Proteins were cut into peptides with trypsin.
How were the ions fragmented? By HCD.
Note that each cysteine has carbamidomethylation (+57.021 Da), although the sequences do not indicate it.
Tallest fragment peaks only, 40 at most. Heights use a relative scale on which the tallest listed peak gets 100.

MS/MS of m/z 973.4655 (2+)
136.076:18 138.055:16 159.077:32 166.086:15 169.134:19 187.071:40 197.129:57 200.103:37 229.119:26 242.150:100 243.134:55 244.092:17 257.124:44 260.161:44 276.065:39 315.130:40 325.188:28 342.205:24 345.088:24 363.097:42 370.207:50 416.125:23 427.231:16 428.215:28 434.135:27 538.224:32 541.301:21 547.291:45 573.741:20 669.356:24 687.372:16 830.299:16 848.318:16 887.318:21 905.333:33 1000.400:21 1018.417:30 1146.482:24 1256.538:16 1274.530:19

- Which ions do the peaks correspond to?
  y2-18 (242.15) | y2-17 (243.13) | internal LGAQ (370.21) | y2 (260.16) | internal GAQ (257.12) | b3 (363.10) | internal DA (187.07) | internal DAQ (315.13) | b2 (276.07) | internal AQ (200.10) | b9 (905.33) | internal SA (159.08) | b10 (1018.42) | y4-18 (428.22) | b4 (434.14) | internal LD (229.12) | b12 (1146.48) | internal LID (342.21) | b3-18 (345.09) | b4-18 (416.13) | b10-18 (1000.40) | b9-18 (887.32) | y5-18 (541.30) | b13 (1274.53) | internal DAG (244.09) | b8-18 (830.30) | b8 (848.32)

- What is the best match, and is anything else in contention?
  1) CDSALDDAGLGAQLIDAQI (99%)